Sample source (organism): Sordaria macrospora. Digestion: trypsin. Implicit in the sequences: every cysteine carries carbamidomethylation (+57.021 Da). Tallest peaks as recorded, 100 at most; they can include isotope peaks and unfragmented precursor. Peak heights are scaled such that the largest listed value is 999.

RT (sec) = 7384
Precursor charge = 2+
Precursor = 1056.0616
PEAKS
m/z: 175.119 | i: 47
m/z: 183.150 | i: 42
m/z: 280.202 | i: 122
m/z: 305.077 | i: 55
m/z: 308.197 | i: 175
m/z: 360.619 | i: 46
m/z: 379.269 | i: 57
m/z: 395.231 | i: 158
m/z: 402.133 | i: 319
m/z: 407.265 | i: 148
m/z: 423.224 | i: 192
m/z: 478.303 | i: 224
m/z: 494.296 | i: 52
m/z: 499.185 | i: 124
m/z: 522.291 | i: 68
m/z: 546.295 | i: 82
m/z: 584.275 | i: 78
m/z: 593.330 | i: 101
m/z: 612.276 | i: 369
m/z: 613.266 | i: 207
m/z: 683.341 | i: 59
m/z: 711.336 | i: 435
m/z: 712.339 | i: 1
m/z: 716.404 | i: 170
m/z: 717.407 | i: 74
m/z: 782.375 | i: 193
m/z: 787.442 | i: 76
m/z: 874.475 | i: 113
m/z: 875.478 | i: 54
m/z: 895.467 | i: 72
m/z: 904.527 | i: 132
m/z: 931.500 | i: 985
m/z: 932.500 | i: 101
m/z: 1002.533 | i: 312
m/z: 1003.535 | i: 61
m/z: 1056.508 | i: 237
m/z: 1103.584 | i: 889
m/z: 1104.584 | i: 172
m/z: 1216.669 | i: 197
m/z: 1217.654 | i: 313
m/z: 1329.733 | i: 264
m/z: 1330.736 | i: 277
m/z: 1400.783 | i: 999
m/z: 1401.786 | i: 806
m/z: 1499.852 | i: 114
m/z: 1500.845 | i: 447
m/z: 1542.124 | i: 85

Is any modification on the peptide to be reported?
Yes, it has acetylation on the N-terminus and oxidation on M1.

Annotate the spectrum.
y1+ (175.119), y6+ (546.295), y8+ (716.404), y9+ (787.442), y10+ (874.475), y11+ (931.500), y12+ (1002.533), y13+ (1103.584), y14+ (1216.669), y16+ (1400.783), y17+ (1499.852), b2+ (305.077), b3+ (402.133), b4+ (499.185), b5+ (612.276), b6+ (711.336), b7+ (782.375), b8+ (895.467), a5+ (584.275), a6+ (683.341), int. PPL (308.197), int. PPLV (407.265), int. DPPL (423.224), int. PPLVA (478.303), b6+ iso1 (712.339), y8+ iso1 (717.407), y10+ iso1 (875.478), y11+ iso1 (932.500), y12+ iso1 (1003.535), y13+ iso1 (1104.584), y16+ iso1 (1401.786)

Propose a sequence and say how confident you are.
(ac)-M(ox)DPPLVALITAGSAGLGAATAR
Confidence: 0.99